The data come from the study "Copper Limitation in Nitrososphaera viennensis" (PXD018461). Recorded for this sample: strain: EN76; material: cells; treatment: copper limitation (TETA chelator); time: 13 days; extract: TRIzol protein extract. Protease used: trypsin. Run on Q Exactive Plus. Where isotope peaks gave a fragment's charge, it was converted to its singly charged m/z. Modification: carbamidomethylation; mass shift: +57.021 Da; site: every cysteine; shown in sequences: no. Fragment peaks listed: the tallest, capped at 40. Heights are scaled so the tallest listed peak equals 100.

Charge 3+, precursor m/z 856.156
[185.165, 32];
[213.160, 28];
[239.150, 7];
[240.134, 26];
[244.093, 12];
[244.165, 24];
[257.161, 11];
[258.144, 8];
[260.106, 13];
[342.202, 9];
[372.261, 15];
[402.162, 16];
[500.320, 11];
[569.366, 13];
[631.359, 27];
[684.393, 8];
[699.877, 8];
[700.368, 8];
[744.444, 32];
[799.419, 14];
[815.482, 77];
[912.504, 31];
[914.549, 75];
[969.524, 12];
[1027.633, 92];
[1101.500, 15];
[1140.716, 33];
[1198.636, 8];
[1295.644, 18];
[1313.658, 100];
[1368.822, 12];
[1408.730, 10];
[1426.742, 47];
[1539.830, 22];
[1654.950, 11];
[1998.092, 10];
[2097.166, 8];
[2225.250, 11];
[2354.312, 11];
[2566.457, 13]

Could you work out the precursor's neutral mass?
By the relation M = (m/z − 1.00728) × 3, M is 2565.446 Da.

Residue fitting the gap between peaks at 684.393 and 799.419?
Peak-to-peak difference 115.026; matches aspartate (D), residue mass 115.027.

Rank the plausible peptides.
IVEKVDDIGTQDLILVALMQKPK
Chance of being right: 0.99

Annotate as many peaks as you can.
y2 244.165, y3 372.261, y4 500.320, y5 631.359, y6 744.444, y7 815.482, y8 914.549, y9 1027.633, y10 1140.716, y12 1368.822, y15 1654.950, y18 1998.092, y19 2097.166, y20 2225.250, y21 2354.312, b2 213.160, b3 342.202, b5 569.366, b6 684.393, b7 799.419, b8 912.504, b9 969.524, b11 1198.636, b12 1313.658, b13 1426.742, b14 1539.830, b12-H2O 1295.644, b13-H2O 1408.730, a2 185.165, precursor 2566.457, internal-EK-H2O 240.134, internal-QD 244.093, internal-QK 257.161, internal-EK 258.144, internal-MQ 260.106, internal-GTQD 402.162

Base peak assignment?
For m/z 1313.658, the assignment is b12: the first 12 residues (IVEKVDDIGTQD), charge 1+.